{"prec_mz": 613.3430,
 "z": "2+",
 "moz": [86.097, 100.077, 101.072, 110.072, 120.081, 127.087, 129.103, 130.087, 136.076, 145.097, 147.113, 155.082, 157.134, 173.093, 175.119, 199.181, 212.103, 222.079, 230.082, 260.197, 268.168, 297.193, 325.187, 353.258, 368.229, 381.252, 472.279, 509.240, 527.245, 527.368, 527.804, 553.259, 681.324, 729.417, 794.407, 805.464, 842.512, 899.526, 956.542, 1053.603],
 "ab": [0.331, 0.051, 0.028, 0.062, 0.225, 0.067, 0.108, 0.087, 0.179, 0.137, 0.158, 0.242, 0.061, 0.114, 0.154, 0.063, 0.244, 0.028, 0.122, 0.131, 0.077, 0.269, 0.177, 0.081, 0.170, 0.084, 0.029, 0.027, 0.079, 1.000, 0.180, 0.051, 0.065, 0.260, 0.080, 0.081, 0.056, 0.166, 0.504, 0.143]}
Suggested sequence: ATPGGISDPGLIK
Certainty: very strong, 99%
PTMs: none
Chemical formula: C54H92N14O18
Share of listed intensity explained: 67%
Protein's organism: Sordaria macrospora
Observed mass: 1224.671 Da
Specificity: one end was not made by the enzyme
Matched peaks:
86.097  imm. L/I
129.103  y1-18
130.087  y1-17
145.097  a2
147.113  y1
155.082  b2-18
173.093  b2
212.103  int(PGG)
260.197  y2
268.168  int(PGL)
325.187  int(PGGI)
381.252  int(PGLI)
527.245  int(PGGISD)
527.368  y5
681.324  b8-18
729.417  y7
842.512  y8
899.526  y9
956.542  y10
1053.603  y11

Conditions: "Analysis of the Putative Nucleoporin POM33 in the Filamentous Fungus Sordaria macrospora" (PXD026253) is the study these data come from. The material is from Sordaria macrospora. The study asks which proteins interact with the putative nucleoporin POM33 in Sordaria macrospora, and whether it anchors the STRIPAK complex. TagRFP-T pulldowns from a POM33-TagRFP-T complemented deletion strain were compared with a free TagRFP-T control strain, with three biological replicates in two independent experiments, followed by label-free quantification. Sample conditions: material: mycelium; medium: biomalt maize medium (BMM), liquid; time: 3 days growth; extract: anti-TagRFP-T pulldown, in-gel tryptic digest. Protein digestion was performed with trypsin. Mass spectrometer: Q Exactive HF. Multiply charged fragments may be listed at their singly charged m/z, since the data were charge-deconvoluted.